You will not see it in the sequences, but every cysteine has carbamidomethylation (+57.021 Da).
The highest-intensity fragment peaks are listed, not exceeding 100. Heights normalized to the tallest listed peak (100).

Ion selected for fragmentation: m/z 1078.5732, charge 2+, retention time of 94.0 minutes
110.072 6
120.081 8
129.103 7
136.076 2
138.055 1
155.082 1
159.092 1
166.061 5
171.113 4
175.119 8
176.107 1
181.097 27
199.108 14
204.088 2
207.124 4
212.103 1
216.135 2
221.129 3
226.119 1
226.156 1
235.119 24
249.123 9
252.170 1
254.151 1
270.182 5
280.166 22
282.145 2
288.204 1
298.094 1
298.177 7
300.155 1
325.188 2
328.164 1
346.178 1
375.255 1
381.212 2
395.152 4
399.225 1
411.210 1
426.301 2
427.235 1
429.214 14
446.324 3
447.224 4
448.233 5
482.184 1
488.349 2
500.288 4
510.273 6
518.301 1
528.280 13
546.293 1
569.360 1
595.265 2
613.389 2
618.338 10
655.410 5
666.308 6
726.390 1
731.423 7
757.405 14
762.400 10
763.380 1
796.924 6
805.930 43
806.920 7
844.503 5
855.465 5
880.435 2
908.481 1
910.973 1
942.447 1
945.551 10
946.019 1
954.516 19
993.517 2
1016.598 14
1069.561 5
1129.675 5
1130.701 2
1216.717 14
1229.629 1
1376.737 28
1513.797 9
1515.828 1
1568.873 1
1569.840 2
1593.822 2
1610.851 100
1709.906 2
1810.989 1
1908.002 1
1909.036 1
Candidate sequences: {"FTPTVPHCSLATLIGLCLR": "99%"}
Mods: only the fixed ones | Molecular formula: C96H158N26O26S2 | Theoretical neutral mass: 2155.1282 Da | Error: +1.7 ppm | Explained intensity: 85% | Source protein: Cytosolic iron-sulfur assembly component 2A (CIAO2A, Q9H5X1) | Position in protein: 83-101 | Protein's organism: Homo sapiens | Neutral mass: 2155.132 Da
Assignments: 110.072 [imm. H], 120.081 [imm. F], 171.113 [internal-IG], 175.119 [y1], 181.097 [internal-TP-18], 199.108 [internal-TP], 207.124 [internal-PH-28], 221.129 [a2], 235.119 [internal-PH], 249.123 [b2], 280.166 [internal-PTV-18], 282.145 [internal-TPT-18], 288.204 [y2], 298.177 [internal-PTV], 300.155 [internal-TPT], 328.164 [b3-18], 346.178 [b3], 395.152 [internal-PHC], 399.225 [internal-TPTV], 429.214 [b4-18], 447.224 [b4], 448.233 [y3], 482.184 [internal-PHCS], 500.288 [y9-17^2], 518.301 [a5], 528.280 [b5-18], 546.293 [b5], 595.265 [internal-PHCSL], 618.338 [y5], 666.308 [internal-PHCSLA], 731.423 [y6], 757.405 [y13^2], 762.400 [b7-18], 796.924 [y14-18^2], 805.930 [y14^2], 844.503 [y7], 855.465 [y15^2], 945.551 [y8], 954.516 [y17^2], 1016.598 [y9], 1069.561 [precursor-18^2], 1129.675 [y10], 1216.717 [y11], 1376.737 [y12], 1513.797 [y13], 1593.822 [y14-17], 1610.851 [y14], 1709.906 [y15], 1810.989 [y16], 1908.002 [y17]

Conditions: This one is from Homo sapiens. Sample conditions: material: liver tissue; method: LC-MS/MS, Q Exactive HF. The protease used was trypsin. How were the ions fragmented? By HCD.